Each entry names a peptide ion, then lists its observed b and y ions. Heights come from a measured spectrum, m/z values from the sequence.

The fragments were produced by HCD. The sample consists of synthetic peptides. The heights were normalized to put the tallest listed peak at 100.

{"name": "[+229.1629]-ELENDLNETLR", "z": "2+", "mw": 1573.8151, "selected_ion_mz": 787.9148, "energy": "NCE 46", "mz": [175.119, 288.203, 359.213, 389.251, 472.297, 518.293, 601.339, 632.336, 715.382, 745.420, 830.409, 860.447, 943.493, 974.490, 1057.536, 1216.617], "y": [95, 15, 100, 22, 44, 5, 43, 5, 21, 30, 97, 3, 9, 4, 6, 2], "assignment": ["y1+", "y2+", "b1+", "y3+", "b2+", "y4+", "b3+", "y5+", "b4+", "y6+", "b5+", "y7+", "b6+", "y8+", "b7+", "y10+"]}

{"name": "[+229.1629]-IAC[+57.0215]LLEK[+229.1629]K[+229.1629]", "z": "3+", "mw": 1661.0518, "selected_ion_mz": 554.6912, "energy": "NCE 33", "mz": [343.254, 367.270, 376.276, 414.291, 431.792, 488.334, 544.876, 574.322, 624.891, 643.899, 660.410, 687.406, 733.534, 800.490, 929.533, 975.660], "y": [49, 44, 20, 15, 14, 18, 17, 13, 25, 18, 100, 11, 4, 6, 7, 3], "assignment": ["b1+", "y2++", "y1+", "b2+", "y3++", "y4++", "y5++", "b3+", "y6++", "b7++", "y7++", "b4+", "y2+", "b5+", "b6+", "y4+"]}

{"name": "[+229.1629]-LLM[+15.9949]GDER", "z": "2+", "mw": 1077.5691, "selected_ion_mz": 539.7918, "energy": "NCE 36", "mz": [175.119, 304.162, 343.254, 419.188, 456.338, 476.210, 603.374, 660.395, 736.329, 775.422, 904.465], "y": [55, 100, 27, 2, 22, 5, 4, 2, 3, 14, 5], "assignment": ["y1+", "y2+", "b1+", "y3+", "b2+", "y4+", "b3+", "b4+", "y6+", "b5+", "b6+"]}

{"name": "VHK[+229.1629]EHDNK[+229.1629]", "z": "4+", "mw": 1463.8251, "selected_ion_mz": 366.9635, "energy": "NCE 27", "mz": [237.135, 297.700, 325.845, 363.859, 371.706, 376.276, 410.240, 430.751, 436.227, 455.926, 488.264, 490.319, 605.346], "y": [15, 8, 11, 9, 10, 31, 56, 8, 11, 100, 10, 27, 16], "assignment": ["b2+", "b3++", "b6+++", "b7+++", "y4++", "y1+", "y6+++", "b5++", "y5++", "y7+++", "b6++", "y2+", "y3+"]}

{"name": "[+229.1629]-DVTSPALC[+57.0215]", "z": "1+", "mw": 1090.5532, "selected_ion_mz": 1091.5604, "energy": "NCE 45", "mz": [179.048, 292.133, 345.197, 444.266, 545.313, 632.345], "y": [15, 5, 100, 22, 11, 5], "assignment": ["y1+", "y2+", "b1+", "b2+", "b3+", "b4+"]}

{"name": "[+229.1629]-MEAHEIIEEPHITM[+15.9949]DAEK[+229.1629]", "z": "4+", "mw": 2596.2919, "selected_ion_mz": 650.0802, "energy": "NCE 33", "mz": [349.678, 376.276, 414.200, 470.236, 470.742, 490.253, 505.318, 515.924, 527.284, 561.290, 576.355, 587.301, 591.805, 595.308, 643.834, 656.326, 674.655, 691.382, 698.349, 704.853, 772.877, 773.382, 827.392, 829.419, 829.924, 838.418, 885.961, 939.465, 940.476, 950.482, 1052.550, 1053.560], "y": [39, 55, 100, 4, 37, 12, 27, 15, 13, 33, 41, 9, 12, 4, 39, 17, 7, 44, 9, 12, 8, 9, 9, 13, 10, 6, 6, 13, 8, 5, 5, 6], "assignment": ["b4++", "y1+", "b5++", "y6++", "b6++", "b2+", "y2+", "b11+++", "b7++", "b3+", "y3+", "b13+++", "b8++", "y8++", "y9++", "b9++", "b15+++", "y4+", "b4+", "b10++", "y11++", "b11++", "b5+", "y12++", "b12++", "y5+", "y13++", "y6+", "b6+", "y14++", "y7+", "b7+"]}

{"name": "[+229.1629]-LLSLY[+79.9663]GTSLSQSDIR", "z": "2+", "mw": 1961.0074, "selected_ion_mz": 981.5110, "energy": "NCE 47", "mz": [175.119, 288.203, 343.254, 403.230, 456.338, 490.262, 543.370, 656.454, 705.353, 818.437, 899.484, 905.469, 956.506, 1063.538], "y": [61, 100, 65, 3, 30, 3, 28, 14, 5, 2, 5, 2, 2, 2], "assignment": ["y1+", "y2+", "b1+", "y3+", "b2+", "y4+", "b3+", "b4+", "y6+", "y7+", "b5+", "y8+", "b6+", "y10+"]}

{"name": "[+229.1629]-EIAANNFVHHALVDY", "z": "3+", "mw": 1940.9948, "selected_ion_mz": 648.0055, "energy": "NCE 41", "mz": [182.081, 297.108, 359.213, 472.297, 543.334, 613.330, 614.371, 681.859, 717.378, 728.414, 773.920, 792.402, 842.457, 989.525, 1088.594, 1225.653], "y": [71, 38, 50, 62, 100, 54, 60, 27, 26, 51, 3, 1, 62, 41, 47, 7], "assignment": ["y1+", "y2+", "b1+", "b2+", "b3+", "b9++", "b4+", "b10++", "b11++", "b5+", "b12++", "y14++", "b6+", "b7+", "b8+", "b9+"]}

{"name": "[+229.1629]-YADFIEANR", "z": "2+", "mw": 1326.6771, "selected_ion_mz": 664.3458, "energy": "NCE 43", "mz": [175.119, 289.162, 360.199, 393.234, 464.271, 489.242, 579.298, 602.326, 726.366, 749.394, 839.450, 864.421, 935.458, 968.493], "y": [77, 10, 49, 31, 13, 8, 100, 4, 47, 36, 12, 4, 5, 7], "assignment": ["y1+", "y2+", "y3+", "b1+", "b2+", "y4+", "b3+", "y5+", "b4+", "y6+", "b5+", "y7+", "y8+", "b6+"]}

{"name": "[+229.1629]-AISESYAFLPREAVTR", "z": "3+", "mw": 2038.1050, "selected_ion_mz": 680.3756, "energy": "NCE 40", "mz": [175.119, 276.167, 301.207, 375.235, 414.291, 414.738, 446.272, 471.280, 501.323, 544.814, 575.315, 580.333, 630.366, 661.864, 705.380, 717.398, 732.906, 769.902, 797.427, 813.418, 828.469, 832.946, 869.960, 880.461, 882.480, 933.004, 951.498, 1088.621, 1098.567, 1159.658, 1211.651, 1409.754, 1664.885], "y": [98, 12, 62, 5, 38, 15, 33, 4, 23, 4, 20, 6, 57, 4, 17, 100, 4, 4, 9, 28, 10, 9, 15, 54, 12, 12, 72, 3, 23, 5, 4, 3, 1], "assignment": ["y1+", "y2+", "b1+", "y3+", "b2+", "y7++", "y4+", "y8++", "b3+", "y9++", "y5+", "y10++", "b4+", "y11++", "y12++", "b5+", "b11++", "y13++", "b12++", "y14++", "y7+", "b13++", "y15++", "b6+", "b14++", "b15++", "b7+", "y9+", "b8+", "y10+", "b9+", "y12+", "b13+"]}

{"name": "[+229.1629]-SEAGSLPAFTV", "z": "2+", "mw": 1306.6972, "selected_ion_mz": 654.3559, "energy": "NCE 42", "mz": [118.086, 219.134, 317.202, 366.202, 446.245, 517.282, 534.292, 574.303, 661.335, 774.419, 871.472, 942.509], "y": [3, 22, 6, 1, 17, 13, 1, 25, 100, 69, 9, 15], "assignment": ["y1+", "y2+", "b1+", "y3+", "b2+", "b3+", "y5+", "b4+", "b5+", "b6+", "b7+", "b8+"]}

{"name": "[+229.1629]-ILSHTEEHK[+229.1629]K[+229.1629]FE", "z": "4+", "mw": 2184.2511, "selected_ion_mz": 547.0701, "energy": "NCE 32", "mz": [148.060, 340.718, 343.254, 382.906, 391.242, 425.920, 455.763, 456.338, 502.617, 505.326, 511.965, 520.285, 543.370, 548.303, 573.855, 588.814, 615.009, 638.377, 680.429, 702.898, 753.422, 1039.562], "y": [12, 30, 6, 7, 25, 4, 12, 13, 27, 25, 14, 17, 40, 18, 48, 6, 6, 54, 14, 81, 100, 4], "assignment": ["y1+", "b4++", "b1+", "y5+++", "b5++", "y6+++", "b6++", "b2+", "y8+++", "y4++", "b9+++", "b7++", "b3+", "y9+++", "y5++", "b8++", "y11+++", "y6++", "b4+", "y7++", "y8++", "b7+"]}

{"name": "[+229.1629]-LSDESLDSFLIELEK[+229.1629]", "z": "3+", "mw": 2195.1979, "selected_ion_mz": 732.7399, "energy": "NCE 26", "mz": [376.276, 430.768, 487.310, 505.318, 618.402, 674.356, 747.445, 761.388, 860.529, 973.613, 1076.531, 1223.599, 1336.683], "y": [81, 10, 13, 100, 56, 9, 79, 11, 47, 15, 18, 40, 33], "assignment": ["y1+", "y5++", "y6++", "y2+", "y3+", "b4+", "y4+", "b5+", "y5+", "y6+", "b8+", "b9+", "b10+"]}